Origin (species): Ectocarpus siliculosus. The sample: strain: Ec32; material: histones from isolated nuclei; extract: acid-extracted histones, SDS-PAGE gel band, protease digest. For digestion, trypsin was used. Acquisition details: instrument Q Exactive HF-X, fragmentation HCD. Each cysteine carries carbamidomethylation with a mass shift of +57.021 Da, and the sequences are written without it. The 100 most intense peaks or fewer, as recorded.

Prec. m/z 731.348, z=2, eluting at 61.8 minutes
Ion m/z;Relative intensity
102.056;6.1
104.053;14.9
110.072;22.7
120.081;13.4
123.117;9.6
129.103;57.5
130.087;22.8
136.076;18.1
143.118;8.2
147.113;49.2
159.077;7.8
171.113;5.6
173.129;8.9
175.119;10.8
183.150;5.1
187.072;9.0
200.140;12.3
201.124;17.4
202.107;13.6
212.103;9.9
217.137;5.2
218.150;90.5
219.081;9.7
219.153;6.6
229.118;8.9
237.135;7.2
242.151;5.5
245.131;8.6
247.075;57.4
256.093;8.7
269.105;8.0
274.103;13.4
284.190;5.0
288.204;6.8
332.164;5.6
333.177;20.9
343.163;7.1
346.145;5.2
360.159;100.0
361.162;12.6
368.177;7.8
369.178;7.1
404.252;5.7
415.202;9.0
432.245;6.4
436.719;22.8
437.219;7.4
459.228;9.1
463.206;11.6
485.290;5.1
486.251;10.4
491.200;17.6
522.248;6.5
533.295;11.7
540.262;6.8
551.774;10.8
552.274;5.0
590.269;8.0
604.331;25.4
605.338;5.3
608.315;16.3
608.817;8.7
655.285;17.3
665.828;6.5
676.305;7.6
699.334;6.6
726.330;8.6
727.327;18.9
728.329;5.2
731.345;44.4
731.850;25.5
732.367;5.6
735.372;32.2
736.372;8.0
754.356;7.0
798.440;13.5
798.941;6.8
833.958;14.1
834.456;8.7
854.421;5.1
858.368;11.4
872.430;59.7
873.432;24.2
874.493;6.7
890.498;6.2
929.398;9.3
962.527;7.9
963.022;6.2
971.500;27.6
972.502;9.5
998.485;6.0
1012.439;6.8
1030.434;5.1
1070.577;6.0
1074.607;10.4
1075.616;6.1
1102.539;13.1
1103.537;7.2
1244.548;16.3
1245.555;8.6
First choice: MDLMVHMATVDAK
Est. probability: 99%
Elemental formula: C61H104N16O19S3 | Calculated mass: 1460.6826 Da | Share of listed intensity explained: 76% | Bonds covered: 12 of 12 | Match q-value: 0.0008 | Organism: Ectocarpus siliculosus | Measured neutral mass: 1460.681 Da | Termini: one end was not made by the enzyme
Peak identities: 147.113 [y1 +K] | 218.150 [y2 +A] | 333.177 [y3 +D] | 432.245 [y4 +V] | 533.295 [y5 +T] | 604.331 [y6 +A] | 735.372 [y7 +M] | 872.430 [y8 +H] | 436.719 [y8^2+] | 971.500 [y9 +V] | 486.251 [y9^2+] | 1102.539 [y10 +M] | 551.774 [y10^2+] | 608.315 [y11^2+ +L] | 665.828 [y12^2+ +D] | 247.075 [b2 +MD] | 360.159 [b3 +L] | 491.200 [b4 +M] | 590.269 [b5 +V] | 727.327 [b6 +H] | 858.368 [b7 +M] | 929.398 [b8 +A] | 1244.548 [b11 +TVD] | 129.103 [y1-H2O] | 130.087 [y1-NH3] | 200.140 [y2-H2O] | 201.124 [y2-NH3] | 854.421 [y8-H2O] | 1012.439 [b9-H2O] | 219.081 [a2] | 332.164 [a3] | 463.206 [a4] | 699.334 [a6] | 731.345 [parent^2+] | 159.077 [internal DA-CO] | 187.072 [internal DA] | 217.137 [internal LM-CO] | 229.118 [internal DL] | 237.135 [internal VH] | 245.131 [internal LM] | 269.105 [internal HM] | 368.177 [internal MVH] | 459.228 [internal DLMV] | 104.053 [imm. M] | 110.072 [imm. H] | 219.153 [y2 isotope] | 361.162 [b3 isotope] | 437.219 [y8^2+ isotope] | 552.274 [y10^2+ isotope] | 605.338 [y6 isotope] | 608.817 [y11^2+ isotope] | 728.329 [b6 isotope] | 731.850 [parent^2+ isotope] | 736.372 [y7 isotope] | 873.432 [y8 isotope] | 972.502 [y9 isotope] | 1103.537 [y10 isotope] | 1245.555 [b11 isotope]